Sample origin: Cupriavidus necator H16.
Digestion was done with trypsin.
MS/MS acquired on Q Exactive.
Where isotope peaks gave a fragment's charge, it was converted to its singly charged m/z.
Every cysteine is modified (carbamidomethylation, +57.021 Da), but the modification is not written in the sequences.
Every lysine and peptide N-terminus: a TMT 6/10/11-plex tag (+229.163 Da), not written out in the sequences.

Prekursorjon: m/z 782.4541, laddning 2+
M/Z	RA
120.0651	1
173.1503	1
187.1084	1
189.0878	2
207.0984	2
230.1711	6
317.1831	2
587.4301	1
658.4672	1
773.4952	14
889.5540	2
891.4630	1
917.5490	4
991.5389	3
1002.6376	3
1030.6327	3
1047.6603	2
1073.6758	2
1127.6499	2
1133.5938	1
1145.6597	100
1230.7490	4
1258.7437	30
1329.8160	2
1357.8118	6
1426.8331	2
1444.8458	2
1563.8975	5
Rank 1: KADGSLDLVST [confident, 99%]
Mods: only the fixed ones
Formula: C62[13C]8H120N14[15N]2O23
Precursor mass error: +1.0 ppm
Explained intensity: 94%
Bonds covered: 9 of 10
Organism: Cupriavidus necator
Termini: one end was not made by the enzyme
Peak assignments:
  120.0651 y1
  187.1084 internal VS
  189.0878 y2-H2O
  207.0984 y2
  230.1711 whole tag
  587.4301 b1
  658.4672 b2
  773.4952 b3
  889.5540 a5
  917.5490 b5
  1002.6376 a6
  1030.6327 b6
  1127.6499 b7-H2O
  1145.6597 b7
  1230.7490 a8
  1258.7437 b8
  1329.8160 a9
  1357.8118 b9
  1426.8331 b10-H2O
  1444.8458 b10
  1563.8975 precursor